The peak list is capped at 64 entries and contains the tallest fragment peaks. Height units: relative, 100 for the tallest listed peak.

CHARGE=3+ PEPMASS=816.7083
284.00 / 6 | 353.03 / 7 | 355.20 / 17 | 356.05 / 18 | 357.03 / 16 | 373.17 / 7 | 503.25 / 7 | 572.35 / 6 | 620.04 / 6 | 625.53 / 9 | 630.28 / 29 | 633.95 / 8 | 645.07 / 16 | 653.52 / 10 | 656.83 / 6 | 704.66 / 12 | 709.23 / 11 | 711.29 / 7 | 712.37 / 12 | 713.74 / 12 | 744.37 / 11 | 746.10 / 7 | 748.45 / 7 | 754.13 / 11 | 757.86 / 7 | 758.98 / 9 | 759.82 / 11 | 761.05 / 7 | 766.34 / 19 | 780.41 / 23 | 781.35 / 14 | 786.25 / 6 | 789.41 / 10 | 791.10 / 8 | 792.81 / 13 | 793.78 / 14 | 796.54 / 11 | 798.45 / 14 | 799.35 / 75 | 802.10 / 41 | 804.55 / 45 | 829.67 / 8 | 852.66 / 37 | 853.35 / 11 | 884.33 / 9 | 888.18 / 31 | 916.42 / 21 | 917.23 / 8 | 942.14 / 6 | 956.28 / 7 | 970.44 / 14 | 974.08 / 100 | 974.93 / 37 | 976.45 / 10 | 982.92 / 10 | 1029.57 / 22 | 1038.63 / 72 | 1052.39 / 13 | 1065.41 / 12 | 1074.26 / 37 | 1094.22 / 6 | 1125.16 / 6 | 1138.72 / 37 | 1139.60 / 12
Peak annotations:
| m/z | ion |
|---|---|
| 709.23 | y(12)++ |
| 766.34 | y(13)++ |
| 802.10 | y(14)++ |
| 852.66 | y(15)++ |
| 888.18 | y(16)++ |
| 916.42 | y(17)++ |
| 974.08 | y(18)++ |
| 1038.63 | y(19)++ |
| 1074.26 | y(20)++ |
| 1138.72 | y(21)++ |
| 373.17 | b(4) |
| 284.00 | b(3)-H2O |
| 355.20 | b(4)-H2O |
| 799.35 | b(16)-H2O++ |
| 645.07 | y(11)++ or b(13)++ |
Match: ATEAEN[Deamidated]GATADQKPTEM[Oxidation]DVDLPK [95%]
Calculated monoisotopic mass: 2447.1010 Da; Error: +0.9 ppm; Intensity explained: 47%; Bond coverage: 10 of 22; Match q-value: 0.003; Source protein: Heat shock 70 kDa protein 14 (KP509_02G028700, A0A8T2V7T7); Residues: 546-568; Protein's organism: Ceratopteris richardii; Precursor neutral mass: 2447.103 Da

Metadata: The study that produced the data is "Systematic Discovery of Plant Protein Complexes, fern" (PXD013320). Organism(s): Ceratopteris richardii. Sample details: run type: fraction series; material: frond extract; extract: native extract, size exclusion chromatography. Proteins were cut into peptides with trypsin. The experiment used Orbitrap Fusion as its mass spectrometer. Fragment masses are of low resolution, good to about 0.5 m/z.